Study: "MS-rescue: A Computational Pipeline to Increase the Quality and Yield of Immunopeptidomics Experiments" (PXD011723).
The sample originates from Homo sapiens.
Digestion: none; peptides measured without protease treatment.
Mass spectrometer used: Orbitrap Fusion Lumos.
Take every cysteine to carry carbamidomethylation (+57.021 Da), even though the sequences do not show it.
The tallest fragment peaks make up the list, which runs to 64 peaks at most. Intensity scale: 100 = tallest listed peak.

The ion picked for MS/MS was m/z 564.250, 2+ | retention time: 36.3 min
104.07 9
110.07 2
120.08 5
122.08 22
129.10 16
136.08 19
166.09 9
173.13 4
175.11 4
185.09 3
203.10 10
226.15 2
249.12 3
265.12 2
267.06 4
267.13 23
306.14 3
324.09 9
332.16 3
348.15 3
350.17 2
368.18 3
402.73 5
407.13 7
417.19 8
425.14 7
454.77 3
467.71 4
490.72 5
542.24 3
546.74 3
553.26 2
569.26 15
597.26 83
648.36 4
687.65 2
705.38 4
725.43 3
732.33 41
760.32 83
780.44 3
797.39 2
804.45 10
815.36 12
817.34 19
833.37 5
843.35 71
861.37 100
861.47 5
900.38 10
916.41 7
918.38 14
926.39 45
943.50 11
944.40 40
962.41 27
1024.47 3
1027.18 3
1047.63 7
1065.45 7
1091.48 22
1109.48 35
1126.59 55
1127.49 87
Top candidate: MRDGHYTTF
P(correct): 99%
Close rivals: none
Mods: none
Theoretical neutral mass: 1126.4866 Da
Bond coverage: 4 of 8
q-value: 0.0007
Protein: Ubiquitin carboxyl-terminal hydrolase 11 (USP11, P51784)
Position in protein: 884-892
Taxon: Homo sapiens
Neutral mass: 1126.485 Da
Residues whose order the peaks leave open: M1-H5
Matched peaks:
861.37	b7
1127.49	parent
760.32	b6
597.26	b5
843.35	b7-H2O
732.33	a6
944.40	b8-H2O
962.41	b8
267.13	y2
136.08	Y immonium
569.26	a5
203.10	int TT
166.09	y1
833.37	a7
120.08	F immonium
175.11	int TT-CO
249.12	y2-H2O
368.18	y3
185.09	int TT-H2O
265.12	int YT
110.07	H immonium
350.17	y3-H2O